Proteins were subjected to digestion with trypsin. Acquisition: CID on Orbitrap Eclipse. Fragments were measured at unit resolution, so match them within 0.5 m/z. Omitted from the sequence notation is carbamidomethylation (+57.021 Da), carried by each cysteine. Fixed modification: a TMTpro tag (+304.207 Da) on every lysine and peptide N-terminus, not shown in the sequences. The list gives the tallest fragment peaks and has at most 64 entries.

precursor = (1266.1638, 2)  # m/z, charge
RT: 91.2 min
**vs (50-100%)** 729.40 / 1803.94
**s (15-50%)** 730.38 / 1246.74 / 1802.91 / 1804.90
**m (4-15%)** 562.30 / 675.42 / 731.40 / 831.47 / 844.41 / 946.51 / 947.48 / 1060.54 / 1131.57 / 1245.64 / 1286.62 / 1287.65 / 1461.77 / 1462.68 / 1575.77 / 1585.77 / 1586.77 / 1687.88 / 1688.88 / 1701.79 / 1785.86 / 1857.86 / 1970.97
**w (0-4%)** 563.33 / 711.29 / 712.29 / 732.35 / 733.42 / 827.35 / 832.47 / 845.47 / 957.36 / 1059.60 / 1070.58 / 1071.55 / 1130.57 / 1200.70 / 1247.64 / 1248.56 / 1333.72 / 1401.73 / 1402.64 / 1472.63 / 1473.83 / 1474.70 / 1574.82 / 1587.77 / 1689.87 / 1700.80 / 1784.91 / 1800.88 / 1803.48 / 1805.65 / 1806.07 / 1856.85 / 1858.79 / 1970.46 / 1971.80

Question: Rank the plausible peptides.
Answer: {"AADLGVDLADSELIDPGASELR": "firm"}

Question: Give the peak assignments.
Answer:
y7 729.40
y8 844.41
y10 1070.58
y12 1286.62
y13 1401.73
y15 1585.77
y16 1700.80
b3 562.30
b4 675.42
b5 732.35
b6 831.47
b7 946.51
b8 1059.60
b9 1130.57
b10 1245.64
b12 1461.77
b13 1574.82
b14 1687.88
b15 1802.91
y7-NH3 712.29
b15-H2O 1784.91
b15-NH3 1785.86
b3 isotope 563.33
y7 isotope 730.38
b5 isotope 733.42
b6 isotope 832.47
y8 isotope 845.47
b7 isotope 947.48
b12 isotope 1462.68

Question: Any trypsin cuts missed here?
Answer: No missed cleavages.